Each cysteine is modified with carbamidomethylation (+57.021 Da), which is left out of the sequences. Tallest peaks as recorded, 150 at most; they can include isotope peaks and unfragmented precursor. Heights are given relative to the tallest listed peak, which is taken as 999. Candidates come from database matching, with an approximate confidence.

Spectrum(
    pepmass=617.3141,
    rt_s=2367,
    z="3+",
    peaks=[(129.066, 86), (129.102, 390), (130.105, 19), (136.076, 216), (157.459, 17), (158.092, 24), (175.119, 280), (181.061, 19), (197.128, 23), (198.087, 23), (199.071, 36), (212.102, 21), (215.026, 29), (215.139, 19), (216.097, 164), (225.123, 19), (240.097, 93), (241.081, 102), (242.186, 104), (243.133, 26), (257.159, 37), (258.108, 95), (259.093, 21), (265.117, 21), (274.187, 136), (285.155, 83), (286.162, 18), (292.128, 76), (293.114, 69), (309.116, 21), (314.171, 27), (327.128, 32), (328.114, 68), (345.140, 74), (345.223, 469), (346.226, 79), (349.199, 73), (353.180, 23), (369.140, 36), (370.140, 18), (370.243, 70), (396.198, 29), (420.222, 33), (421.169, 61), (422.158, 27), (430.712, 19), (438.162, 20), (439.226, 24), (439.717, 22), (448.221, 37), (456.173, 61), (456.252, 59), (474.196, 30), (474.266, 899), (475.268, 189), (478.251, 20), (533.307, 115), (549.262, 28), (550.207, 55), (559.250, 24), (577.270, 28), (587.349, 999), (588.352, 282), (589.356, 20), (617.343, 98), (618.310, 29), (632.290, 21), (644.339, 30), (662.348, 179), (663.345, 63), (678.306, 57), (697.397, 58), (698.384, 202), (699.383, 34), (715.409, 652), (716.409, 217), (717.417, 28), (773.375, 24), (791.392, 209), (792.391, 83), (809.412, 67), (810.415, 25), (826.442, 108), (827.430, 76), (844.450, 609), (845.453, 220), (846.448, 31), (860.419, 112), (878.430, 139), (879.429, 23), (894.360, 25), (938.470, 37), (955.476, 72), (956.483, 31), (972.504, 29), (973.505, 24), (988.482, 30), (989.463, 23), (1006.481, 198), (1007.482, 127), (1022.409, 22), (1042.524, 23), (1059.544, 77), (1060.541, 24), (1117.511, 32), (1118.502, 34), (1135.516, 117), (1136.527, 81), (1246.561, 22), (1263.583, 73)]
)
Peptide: LKGAYEESQEQLEAVR (0.60) / KLGAYEESQEQLEAVR (0.35)
The peaks leave doubt about the order of one residue pair.
Identified fragments (best match): 129.066 int(GA), 136.076 Y immonium, 158.092 y(1)-NH3, 175.119 y(1), 198.087 int(SQ-H2O), 215.139 int(LE-CO), 216.097 int(SQ), 225.123 int(LE-H2O), 240.097 int(QE-H2O), 241.081 int(EE-H2O), 242.186 b(2), 243.133 int(LE), 257.159 y(2)-NH3, 258.108 int(QE), 259.093 int(EE), 265.117 int(YE-CO), 274.187 y(2), 292.128 int(GAY), 293.114 int(YE), 314.171 int(LEA), 327.128 int(ESQ-H2O), 345.140 int(ESQ), 345.223 y(3), 346.226 y(3) M+1, 349.199 y(6)-H2O^2, 370.243 b(4), 396.198 b(7)^2, 420.222 int(KGAY), 421.169 int(GAYE), 422.158 int(YEE), 430.712 b(8)-H2O^2, 439.717 b(8)^2, 456.252 y(4)-H2O, 474.266 y(4), 475.268 y(4) M+1, 533.307 b(5), 587.349 y(5), 588.352 y(5) M+1, 589.356 y(5) M+2, 632.290 b(11)^2, 644.339 b(6)-H2O, 662.348 b(6), 697.397 y(6)-H2O, 698.384 y(6)-NH3, 699.383 y(6)-NH3 M+1, 715.409 y(6), 716.409 y(6) M+1, 717.417 y(6) M+2, 773.375 b(7)-H2O, 791.392 b(7), 792.391 b(7) M+1, 826.442 y(7)-H2O, 827.430 y(7)-NH3, 844.450 y(7), 845.453 y(7) M+1, 860.419 b(8)-H2O, 878.430 b(8), 879.429 b(8) M+1, 955.476 y(8)-NH3, 956.483 y(8)-NH3 M+1, 972.504 y(8), 973.505 y(8) M+1, 989.463 b(9)-NH3, 1006.481 b(9), 1007.482 b(9) M+1, 1059.544 y(9), 1060.541 y(9) M+1, 1117.511 b(10)-H2O, 1118.502 b(10)-NH3, 1135.516 b(10), 1136.527 b(10) M+1, 1246.561 b(11)-NH3, 1263.583 b(11)

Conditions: The sample analysed here came from Nasonia vitripennis. The proteins were cleaved with trypsin. The instrument was Q Exactive HF.